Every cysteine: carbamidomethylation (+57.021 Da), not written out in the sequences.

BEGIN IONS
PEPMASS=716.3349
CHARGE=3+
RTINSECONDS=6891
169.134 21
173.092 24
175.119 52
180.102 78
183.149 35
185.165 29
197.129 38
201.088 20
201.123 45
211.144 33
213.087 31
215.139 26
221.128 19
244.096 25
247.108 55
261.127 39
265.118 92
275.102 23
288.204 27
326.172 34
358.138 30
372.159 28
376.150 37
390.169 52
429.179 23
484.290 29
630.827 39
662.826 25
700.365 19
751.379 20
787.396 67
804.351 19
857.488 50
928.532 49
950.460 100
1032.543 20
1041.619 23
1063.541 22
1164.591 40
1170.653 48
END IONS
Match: EYTAEELM[Oxidation]TLYSTDSHLK
Match probability: 90%
Mods: oxidation on M8 | Molecular formula: C93H143N21O35S | Precursor error: +2.4 ppm | Matched intensity: 34% | Cleavages seen: 6 of 17 | Source protein: Phenylalanine--tRNA ligase beta subunit (fars-3, Q19713) | Position in protein: 192-209 | Measured neutral mass: 2145.983 Da
Peak annotations: y8 (950.46), a2 (265.12), y7 (787.40), int ELM[Oxidation] (390.17), y10 (1164.59), b3-H2O (376.15), y4 (484.29), int ELM[Oxidation]-H2O (372.16), b2-H2O (275.10), y9 (1063.54), y6 (700.37)

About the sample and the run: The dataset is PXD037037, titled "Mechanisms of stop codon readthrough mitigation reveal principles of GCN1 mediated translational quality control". Organisms in this study: Caenorhabditis elegans and Homo sapiens. Digestion: trypsin. MS2 spectra: HCD, acquired on Q Exactive HF.